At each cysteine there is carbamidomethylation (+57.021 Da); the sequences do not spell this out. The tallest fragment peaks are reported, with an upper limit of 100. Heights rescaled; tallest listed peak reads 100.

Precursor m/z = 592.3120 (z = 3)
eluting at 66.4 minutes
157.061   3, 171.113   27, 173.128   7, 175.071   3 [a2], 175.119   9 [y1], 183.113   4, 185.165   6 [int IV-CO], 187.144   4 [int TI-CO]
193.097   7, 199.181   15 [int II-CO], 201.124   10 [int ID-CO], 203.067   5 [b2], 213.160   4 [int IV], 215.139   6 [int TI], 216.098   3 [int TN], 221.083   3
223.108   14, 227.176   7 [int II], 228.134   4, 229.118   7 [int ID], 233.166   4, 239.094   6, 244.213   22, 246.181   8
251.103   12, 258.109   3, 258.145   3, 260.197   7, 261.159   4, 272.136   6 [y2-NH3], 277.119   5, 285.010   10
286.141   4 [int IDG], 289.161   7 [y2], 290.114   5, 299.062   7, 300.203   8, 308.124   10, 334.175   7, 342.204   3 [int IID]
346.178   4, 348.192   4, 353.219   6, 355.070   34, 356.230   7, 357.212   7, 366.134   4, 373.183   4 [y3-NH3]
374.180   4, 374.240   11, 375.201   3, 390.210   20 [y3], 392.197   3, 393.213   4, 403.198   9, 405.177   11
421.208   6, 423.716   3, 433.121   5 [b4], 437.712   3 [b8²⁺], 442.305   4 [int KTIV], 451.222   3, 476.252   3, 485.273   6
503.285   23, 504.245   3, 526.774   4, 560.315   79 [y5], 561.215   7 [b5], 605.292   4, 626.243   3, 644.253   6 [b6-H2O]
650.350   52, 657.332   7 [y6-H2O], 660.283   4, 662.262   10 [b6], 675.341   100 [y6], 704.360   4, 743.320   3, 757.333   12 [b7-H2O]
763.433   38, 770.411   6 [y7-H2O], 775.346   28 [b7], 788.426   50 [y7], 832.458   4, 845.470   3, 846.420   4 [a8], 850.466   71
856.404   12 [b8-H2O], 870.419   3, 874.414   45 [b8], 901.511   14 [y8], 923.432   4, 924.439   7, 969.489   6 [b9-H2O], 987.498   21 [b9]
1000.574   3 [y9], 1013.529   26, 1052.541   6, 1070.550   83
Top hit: SDDDKTIVIIDGLTNR, probability 99%
Formula: C74H127N21O29 | Precursor error: +1.9 ppm | Intensity explained: 45% | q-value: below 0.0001 | Taxon: Entamoeba histolytica | Precursor neutral mass: 1773.914 Da
Probable second peptide in the scan: IGYSLFEQVK [z=2] - 171.113 [b2], 246.181 [y2], 334.175 [b3], 374.240 [y3], 421.208 [b4], 503.285 [y4], 650.350 [y5], 763.433 [y6], 850.466 [y7], 1013.529 [y8], 1070.550 [y9]

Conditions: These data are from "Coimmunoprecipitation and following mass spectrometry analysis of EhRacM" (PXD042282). In terms of species, the sample is from Entamoeba histolytica HM-1:IMSS. Recorded for this sample: strain: HM-1:IMSS; material: trophozoites; genotype: HA-EhRacM overexpression; treatment: DSP crosslinking; medium: BIS medium; extract: anti-HA co-immunoprecipitation eluate. The protein sample was treated with trypsin for digestion. Instrument used: Orbitrap Fusion Lumos.